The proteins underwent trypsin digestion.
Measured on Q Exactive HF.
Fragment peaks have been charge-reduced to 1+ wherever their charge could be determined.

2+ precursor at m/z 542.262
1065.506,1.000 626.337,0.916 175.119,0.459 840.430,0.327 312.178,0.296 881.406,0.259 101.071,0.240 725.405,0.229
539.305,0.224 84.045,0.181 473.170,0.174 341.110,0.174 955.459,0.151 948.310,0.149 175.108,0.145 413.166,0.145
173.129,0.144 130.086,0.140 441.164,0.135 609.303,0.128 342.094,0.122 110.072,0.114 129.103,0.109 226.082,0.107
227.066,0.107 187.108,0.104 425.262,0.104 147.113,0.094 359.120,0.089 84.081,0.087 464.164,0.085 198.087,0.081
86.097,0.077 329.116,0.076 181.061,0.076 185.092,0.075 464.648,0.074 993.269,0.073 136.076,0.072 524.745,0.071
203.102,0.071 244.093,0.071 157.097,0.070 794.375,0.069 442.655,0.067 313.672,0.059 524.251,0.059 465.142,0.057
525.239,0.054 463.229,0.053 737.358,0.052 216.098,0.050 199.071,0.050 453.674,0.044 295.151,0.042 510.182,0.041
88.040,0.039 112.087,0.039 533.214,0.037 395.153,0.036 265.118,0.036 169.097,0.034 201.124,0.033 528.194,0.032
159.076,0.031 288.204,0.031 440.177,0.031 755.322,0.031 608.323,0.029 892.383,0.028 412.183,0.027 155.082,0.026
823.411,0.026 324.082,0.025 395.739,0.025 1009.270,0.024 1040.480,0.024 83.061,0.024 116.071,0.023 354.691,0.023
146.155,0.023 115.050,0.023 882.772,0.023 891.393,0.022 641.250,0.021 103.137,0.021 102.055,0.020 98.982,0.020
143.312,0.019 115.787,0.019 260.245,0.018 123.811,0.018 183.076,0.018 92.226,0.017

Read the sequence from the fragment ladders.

Precursor m/z = 542.262, charge = 2+, neutral mass = 1082.509 Da.

y series, read from the C-terminus, starting from water plus a proton (19.018):
y1 175.119: +156.101 = R
y2 312.178: +137.059 = H
y3 425.262: +113.084 = L/I
y4 539.305: +114.043 = N
y5 626.337: +87.032 = S
y6 725.405: +99.068 = V
y7 840.430: +115.025 = D
y8 955.459: +115.029 = D
Difference between MH+ and the last y ion: 128.06 = Q

Beginning at a proton (1.007), read the b ions from the N-terminus:
b2 244.093: +243.086 = a gap that may be D + Q, or E + N, or G + W (this step gives no order)
b3 359.120: +115.027 = D

For the matched peptide, QDDVSNIHR, the calculated mass is 1082.510 Da. The ladders do not distinguish L from I.

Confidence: 0.99
Annotated peaks: {"84.05": "imm(Q-17)", "86.10": "imm(L/I)", "88.04": "imm(D)", "101.07": "a(1)", "110.07": "imm(H)", "112.09": "imm(R-17)", "169.10": "internal VS-18", "175.12": "y(1)", "187.11": "internal VS", "216.10": "a(2)", "226.08": "b(2)-18", "227.07": "b(2)-17", "244.09": "b(2)", "295.15": "y(2)-17", "312.18": "y(2)", "313.67": "y(5)(2+)", "341.11": "b(3)-18", "342.09": "b(3)-17", "354.69": "y(6)-17(2+)", "359.12": "b(3)", "425.26": "y(3)", "440.18": "b(4)-18", "441.16": "b(4)-17", "528.19": "b(5)-17", "539.31": "y(4)", "608.32": "y(5)-18", "626.34": "y(5)", "641.25": "b(6)-18", "725.41": "y(6)", "755.32": "b(7)-17", "823.41": "y(7)-17", "840.43": "y(7)", "891.39": "b(8)-18", "892.38": "b(8)-17", "955.46": "y(8)"}